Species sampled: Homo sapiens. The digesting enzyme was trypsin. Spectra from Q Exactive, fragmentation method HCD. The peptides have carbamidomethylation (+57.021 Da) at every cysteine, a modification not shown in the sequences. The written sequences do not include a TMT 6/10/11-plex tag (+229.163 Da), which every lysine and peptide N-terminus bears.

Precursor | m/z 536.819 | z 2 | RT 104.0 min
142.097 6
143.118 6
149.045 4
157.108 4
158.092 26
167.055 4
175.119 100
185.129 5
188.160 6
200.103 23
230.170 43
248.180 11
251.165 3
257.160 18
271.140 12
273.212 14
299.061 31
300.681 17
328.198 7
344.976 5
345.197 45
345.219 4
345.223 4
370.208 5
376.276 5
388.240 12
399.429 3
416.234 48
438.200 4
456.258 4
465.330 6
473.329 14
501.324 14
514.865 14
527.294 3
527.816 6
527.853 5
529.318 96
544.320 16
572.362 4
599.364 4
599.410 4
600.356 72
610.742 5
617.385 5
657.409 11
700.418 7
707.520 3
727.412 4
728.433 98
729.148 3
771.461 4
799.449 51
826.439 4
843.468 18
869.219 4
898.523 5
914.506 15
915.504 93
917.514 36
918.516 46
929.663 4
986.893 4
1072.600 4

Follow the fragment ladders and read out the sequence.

The 2+ precursor at m/z 536.819 corresponds to a neutral mass of 1071.623 Da.

The y ions, taken from the C-terminus, build up from water plus a proton (19.018):
y1 175.119: +156.101 = R
y3 345.223: +170.104 = a gap that fits A + V, or G + L/I (order open)
y5 544.320: +199.097 = a gap that fits A + Q (order open)
y6 657.409: +113.089 = L/I
From the end of the y ladder to the whole peptide (MH+): 415.22 = a gap that fits A + D, or E + G, after taking off the terminal +229.16 (order open)

The b ions, taken from the N-terminus, build up from a proton (1.007):
b1 345.197: +344.190 = D with the terminal +229.16
b2 416.234: +71.037 = A
b3 529.318: +113.084 = L/I
b4 600.356: +71.038 = A
b6 799.449: +199.093 = a gap that fits A + Q (order open)
b7 898.523: +99.074 = V
From the last b ion to the whole peptide (MH+, less water): 156.10 = R

b 600.356 plus y 345.223 differs from the neutral mass plus two protons by 128.06 = Q
b 799.449 plus y 345.223 differs from the neutral mass plus two protons by 71.03 = A

The peptide DAIAQAVR is the match, with a theoretical mass of 1071.624 Da. Telling L from I takes more than these masses.

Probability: 0.99
Peak labels: y1 = 175.119; y3 = 345.223; y5 = 544.320; y6 = 657.409; b1 = 345.197; b2 = 416.234; b3 = 529.318; b4 = 600.356; b6 = 799.449; b7 = 898.523; y1-H2O = 157.108; y1-NH3 = 158.092; y2-NH3 = 257.160; y3-NH3 = 328.198; y4-NH3 = 456.258; y5-NH3 = 527.294; a2 = 388.240; a3 = 501.324; a4 = 572.362; a6 = 771.461; prec-H2O++ = 527.816; int. AI = 185.129; int. AQ = 200.103; int. AQA = 271.140; int. AQAV = 370.208; cleaved tag = 230.170